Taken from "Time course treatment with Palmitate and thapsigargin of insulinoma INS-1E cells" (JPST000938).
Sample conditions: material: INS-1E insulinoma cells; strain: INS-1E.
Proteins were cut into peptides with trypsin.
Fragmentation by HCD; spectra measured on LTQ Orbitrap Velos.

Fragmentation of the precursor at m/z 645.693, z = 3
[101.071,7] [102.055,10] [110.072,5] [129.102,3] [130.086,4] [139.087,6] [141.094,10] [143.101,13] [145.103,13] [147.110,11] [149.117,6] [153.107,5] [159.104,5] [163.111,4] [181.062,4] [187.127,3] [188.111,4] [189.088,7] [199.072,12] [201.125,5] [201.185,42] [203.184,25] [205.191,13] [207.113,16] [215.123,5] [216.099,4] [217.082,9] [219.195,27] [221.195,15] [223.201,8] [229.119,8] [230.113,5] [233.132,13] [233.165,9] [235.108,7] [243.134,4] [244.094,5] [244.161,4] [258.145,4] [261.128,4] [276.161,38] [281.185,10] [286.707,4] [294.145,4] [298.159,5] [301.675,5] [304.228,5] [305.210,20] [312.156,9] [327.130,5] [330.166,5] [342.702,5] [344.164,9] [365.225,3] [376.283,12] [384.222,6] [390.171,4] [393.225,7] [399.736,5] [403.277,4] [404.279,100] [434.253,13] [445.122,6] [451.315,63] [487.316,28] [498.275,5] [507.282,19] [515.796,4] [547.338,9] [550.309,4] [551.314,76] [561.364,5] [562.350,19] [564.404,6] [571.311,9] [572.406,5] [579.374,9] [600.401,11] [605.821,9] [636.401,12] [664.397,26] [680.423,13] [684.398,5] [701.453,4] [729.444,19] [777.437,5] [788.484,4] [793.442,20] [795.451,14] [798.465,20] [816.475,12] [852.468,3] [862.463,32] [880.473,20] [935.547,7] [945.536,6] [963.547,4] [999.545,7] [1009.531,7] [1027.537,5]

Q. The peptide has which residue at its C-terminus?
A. K = lysine.

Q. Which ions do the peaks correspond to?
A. {"101.071": "immonium Q", "102.055": "immonium E", "305.210": "intact tag", "312.156": "int(LES-H2O)", "330.166": "int(LES)", "376.283": "a1", "390.171": "int(M[+15.9949]LE)", "404.279": "b1", "451.315": "y1", "487.316": "b2-CH4SO", "551.314": "b2", "561.364": "y2-H2O", "562.350": "y2-NH3", "579.374": "y2", "600.401": "b3-CH4SO", "636.401": "a3", "664.397": "b3", "680.423": "y3", "729.444": "b4-CH4SO", "777.437": "y4-H2O", "793.442": "b4", "795.451": "y4", "816.475": "b5-CH4SO", "852.468": "a5", "862.463": "b5-H2O", "880.473": "b5", "963.547": "b6-CH4SO", "999.545": "a6", "1009.531": "b6-H2O", "1027.537": "b6"}

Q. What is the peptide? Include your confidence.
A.
- [+304.2054]-VM[+15.9949]LESFIDTQK[+304.2054] (very high, 99%)

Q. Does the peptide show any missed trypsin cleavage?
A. It has none.